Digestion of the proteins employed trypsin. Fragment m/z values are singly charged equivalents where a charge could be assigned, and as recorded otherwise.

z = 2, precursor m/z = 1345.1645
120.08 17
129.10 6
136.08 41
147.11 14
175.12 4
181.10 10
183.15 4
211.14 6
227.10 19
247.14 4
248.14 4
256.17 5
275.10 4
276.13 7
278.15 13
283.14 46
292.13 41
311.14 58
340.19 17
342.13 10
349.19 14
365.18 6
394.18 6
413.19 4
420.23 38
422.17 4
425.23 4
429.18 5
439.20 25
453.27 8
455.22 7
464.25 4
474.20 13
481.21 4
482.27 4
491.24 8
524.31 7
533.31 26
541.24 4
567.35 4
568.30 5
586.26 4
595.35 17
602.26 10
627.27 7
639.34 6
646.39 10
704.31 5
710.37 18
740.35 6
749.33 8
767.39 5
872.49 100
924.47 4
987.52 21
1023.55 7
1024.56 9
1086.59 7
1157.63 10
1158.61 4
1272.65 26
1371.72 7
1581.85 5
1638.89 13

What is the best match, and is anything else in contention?
YFYQFSTNGPLVDAVDPEIIAAMK
Reliability: 0.99
Could also be: none in contention

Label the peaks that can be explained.
immonium F (120.08), y1-18 (129.10), immonium Y (136.08), y1 (147.11), internal PL-28 (183.15), internal PL (211.14), internal PE (227.10), internal QF-28 (248.14), internal IAA (256.17), internal QF (276.13), y2 (278.15), a2 (283.14), internal YQ (292.13), b2 (311.14), internal PEI (340.19), internal DPE (342.13), y3 (349.19), y4 (420.23), internal FYQ (439.20), internal PEII (453.27), internal DPEI (455.22), b3 (474.20), internal PEIIA (524.31), y5 (533.31), internal FYQF (586.26), internal PLVDAV (595.35), b4 (602.26), y6 (646.39), b5 (749.33), y8 (872.49), y9 (987.52), y10 (1086.59), y11 (1157.63), y12 (1272.65), y13 (1371.72), y15 (1581.85), y16 (1638.89)